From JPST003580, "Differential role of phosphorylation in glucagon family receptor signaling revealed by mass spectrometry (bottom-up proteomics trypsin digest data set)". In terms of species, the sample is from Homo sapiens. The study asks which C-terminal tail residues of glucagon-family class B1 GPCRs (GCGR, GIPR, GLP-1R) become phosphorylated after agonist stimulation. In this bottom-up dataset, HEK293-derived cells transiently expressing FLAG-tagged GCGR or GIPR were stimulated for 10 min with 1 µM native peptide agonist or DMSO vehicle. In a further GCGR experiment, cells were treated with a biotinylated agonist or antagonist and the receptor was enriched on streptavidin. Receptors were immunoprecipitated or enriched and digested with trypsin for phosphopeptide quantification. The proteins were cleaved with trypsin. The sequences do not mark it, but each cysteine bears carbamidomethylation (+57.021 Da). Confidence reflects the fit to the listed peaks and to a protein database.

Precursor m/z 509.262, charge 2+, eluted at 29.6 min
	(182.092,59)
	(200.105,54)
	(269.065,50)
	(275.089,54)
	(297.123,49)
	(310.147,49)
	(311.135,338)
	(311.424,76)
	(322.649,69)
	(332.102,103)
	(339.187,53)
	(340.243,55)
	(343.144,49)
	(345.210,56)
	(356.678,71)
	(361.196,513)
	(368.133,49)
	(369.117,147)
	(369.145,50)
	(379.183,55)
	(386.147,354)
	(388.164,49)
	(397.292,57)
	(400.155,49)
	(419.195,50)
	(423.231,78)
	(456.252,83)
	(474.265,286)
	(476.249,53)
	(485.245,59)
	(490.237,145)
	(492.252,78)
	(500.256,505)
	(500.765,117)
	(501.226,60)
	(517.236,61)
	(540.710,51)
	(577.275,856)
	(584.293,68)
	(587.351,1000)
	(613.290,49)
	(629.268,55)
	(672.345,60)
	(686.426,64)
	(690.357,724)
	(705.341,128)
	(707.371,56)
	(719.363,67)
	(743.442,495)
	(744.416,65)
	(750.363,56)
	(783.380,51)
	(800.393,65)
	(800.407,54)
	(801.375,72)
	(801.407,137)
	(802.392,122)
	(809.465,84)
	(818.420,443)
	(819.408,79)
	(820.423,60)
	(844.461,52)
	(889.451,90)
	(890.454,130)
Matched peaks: 361.20: y2 +WR, 490.24: y3 +E, 577.28: y4 +S, 690.36: y5 +L, 818.42: y6 +Q, 889.45: y7 +A, 200.11: b2 +QA, 672.35: y5-H2O, 800.41: y6-H2O, 801.38: y6-NH3, 182.09: b2-H2O, 310.15: b3-H2O, 311.14: b3-NH3, 423.23: b4-H2O, 500.26: p-H2O^2
Hits:
  QAQLSEWR (very strong)
PTMs: none
Chemical formula: C44H68N14O14
Monoisotopic mass: 1016.5039 Da
Intensity explained: 43%
Bonds covered: 6 of 7
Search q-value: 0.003
Organism: Homo sapiens
Cleavage: one end was not made by the enzyme
Order not shown by the fragments: W7-R8